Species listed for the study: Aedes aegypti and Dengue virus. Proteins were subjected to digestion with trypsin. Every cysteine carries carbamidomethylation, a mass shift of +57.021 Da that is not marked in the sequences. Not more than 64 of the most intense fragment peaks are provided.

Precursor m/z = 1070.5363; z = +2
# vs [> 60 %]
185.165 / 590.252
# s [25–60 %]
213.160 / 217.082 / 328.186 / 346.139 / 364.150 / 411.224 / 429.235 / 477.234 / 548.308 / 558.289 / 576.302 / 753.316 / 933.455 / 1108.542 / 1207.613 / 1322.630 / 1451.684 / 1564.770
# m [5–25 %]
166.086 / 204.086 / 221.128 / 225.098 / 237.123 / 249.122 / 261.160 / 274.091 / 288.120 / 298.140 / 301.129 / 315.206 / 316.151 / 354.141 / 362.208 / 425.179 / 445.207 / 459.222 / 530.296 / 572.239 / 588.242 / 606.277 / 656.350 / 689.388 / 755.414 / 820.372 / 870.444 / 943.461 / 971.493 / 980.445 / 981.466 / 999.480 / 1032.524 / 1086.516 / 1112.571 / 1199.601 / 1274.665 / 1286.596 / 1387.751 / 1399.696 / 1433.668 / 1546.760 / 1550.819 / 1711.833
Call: LVDTFLEDVKNLYHSEAF - near certain
Modifications: none
Formula: C99H146N22O31
Bond coverage: 14 of 17
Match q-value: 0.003
Taxon: Bos taurus
Measured neutral mass: 2139.058 Da
Specificity: one end was not made by the enzyme
Fragment matches: {"166.086": "y_1", "237.123": "y_2", "590.252": "y_5", "753.316": "y_6", "980.445": "y_8", "1108.542": "y_9", "1207.613": "y_10", "1322.630": "y_11", "1451.684": "y_12", "1564.770": "y_13", "1711.833": "y_14", "213.160": "b_2", "328.186": "b_3", "429.235": "b_4", "576.302": "b_5", "689.388": "b_6", "933.455": "b_8", "1032.524": "b_9", "1274.665": "b_11", "1387.751": "b_12", "1550.819": "b_13", "572.239": "y_5-H2O", "1433.668": "y_12-H2O", "1546.760": "y_13-H2O", "411.224": "b_4-H2O", "558.289": "b_5-H2O", "943.461": "b_16-H2O 2+", "185.165": "a_2", "548.308": "a_5", "217.082": "int. DT", "221.128": "int. TF-CO", "225.098": "int. HS", "249.122": "int. TF", "261.160": "int. FL", "288.120": "int. SEA", "298.140": "int. VDT-H2O", "301.129": "int. YH", "316.151": "int. VDT", "346.139": "int. DTF-H2O", "354.141": "int. HSE", "362.208": "int. TFL", "364.150": "int. DTF", "425.179": "int. HSEA", "477.234": "int. DTFL"}